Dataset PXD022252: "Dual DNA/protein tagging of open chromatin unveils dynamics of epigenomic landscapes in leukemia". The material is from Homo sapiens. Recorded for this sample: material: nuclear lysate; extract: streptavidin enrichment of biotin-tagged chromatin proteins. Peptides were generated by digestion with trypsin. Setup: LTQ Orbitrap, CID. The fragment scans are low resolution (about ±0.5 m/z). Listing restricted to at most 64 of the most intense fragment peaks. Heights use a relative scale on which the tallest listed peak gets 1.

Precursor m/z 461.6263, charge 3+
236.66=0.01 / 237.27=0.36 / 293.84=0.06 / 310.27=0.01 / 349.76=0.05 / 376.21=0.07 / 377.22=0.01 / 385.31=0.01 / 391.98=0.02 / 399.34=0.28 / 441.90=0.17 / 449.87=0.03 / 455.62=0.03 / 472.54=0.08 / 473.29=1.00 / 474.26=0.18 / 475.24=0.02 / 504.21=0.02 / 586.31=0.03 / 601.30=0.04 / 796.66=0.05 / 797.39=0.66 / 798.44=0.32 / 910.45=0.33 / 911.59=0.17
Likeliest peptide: [+229.1629]-EELPVIPK[+229.1629]
Est. probability: 0.98
Elemental formula: C59[13C]8H113N11[15N]2O17 | Bonds covered: 5 of 7 | From protein: Coiled-coil domain-containing protein 86 (CCDC86, Q9H6F5) | Location: 230-237 | Protein's organism: Homo sapiens
Marked peaks:
376.21: y1
473.29: y2
237.27: y2^2
586.31: y3
293.84: y3^2
601.30: b3
349.76: b4^2
797.39: b5
399.34: b5^2
910.45: b6
377.22: y1 iso1
474.26: y2 iso1
798.44: b5 iso1
911.59: b6 iso1